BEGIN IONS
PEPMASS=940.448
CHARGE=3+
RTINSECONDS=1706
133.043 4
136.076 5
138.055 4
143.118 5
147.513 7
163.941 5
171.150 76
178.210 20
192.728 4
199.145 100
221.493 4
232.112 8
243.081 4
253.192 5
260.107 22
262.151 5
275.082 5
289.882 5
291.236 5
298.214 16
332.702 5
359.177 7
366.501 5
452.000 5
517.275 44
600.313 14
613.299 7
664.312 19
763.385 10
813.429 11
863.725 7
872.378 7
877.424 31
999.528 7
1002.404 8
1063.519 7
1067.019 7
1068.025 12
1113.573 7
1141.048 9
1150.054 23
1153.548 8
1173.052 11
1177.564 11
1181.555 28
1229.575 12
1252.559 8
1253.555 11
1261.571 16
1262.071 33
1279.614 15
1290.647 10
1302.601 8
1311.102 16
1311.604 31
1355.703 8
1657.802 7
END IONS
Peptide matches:
- VVVC(cam)GGDSTSSLHTELNSVNVM(ox)PSASR: 99%
Bonds covered: 13 of 26
From protein: Cullin-7 (CUL7, Q14999)
Species: Homo sapiens
Order not fixed by the main ion series: G5-D7, S8-L12, H13-E15, S18-V19, P23-A25, S26-R27
Fragment assignments:
m/z 262.151: y2
m/z 517.275: y5
m/z 664.312: y6
m/z 763.385: y7
m/z 877.424: y8
m/z 1063.519: y10
m/z 1177.564: y11
m/z 1290.647: y12
m/z 1657.802: y15
m/z 1067.019: y20^2
m/z 1181.555: y23^2
m/z 1261.571: y24^2
m/z 1311.102: y25^2
m/z 199.145: b2
m/z 298.214: b3
m/z 1279.614: b25^2
m/z 600.313: y6-64
m/z 813.429: y8-64
m/z 999.528: y10-64
m/z 1113.573: y11-64
m/z 1355.703: y13-64
m/z 1173.052: y23-17^2
m/z 1229.575: y24-64^2
m/z 1252.559: y24-18^2
m/z 1302.601: y25-17^2
m/z 171.150: a2
m/z 232.112: internal VC(cam)-28
m/z 260.107: internal VC(cam)
m/z 275.082: internal C(cam)GG
m/z 359.177: internal VVC(cam)
m/z 133.043: immonium C(cam)
m/z 1262.071: y24^2 13C
m/z 1311.604: y25^2 13C

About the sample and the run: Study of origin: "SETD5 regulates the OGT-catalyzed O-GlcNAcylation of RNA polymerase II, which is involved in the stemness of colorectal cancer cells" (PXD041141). The sample is from Homo sapiens. Experimental condition: material: cells; genotype: overexpression of Flag-tagged SETD5 and OGT; treatment: Thiamet-G (OGA inhibitor); extract: anti-FLAG immunoprecipitation, SETD5 gel band in-gel tryptic digest. Proteins were digested with trypsin. Mass spectrometer Orbitrap Fusion Lumos, fragmentation HCD.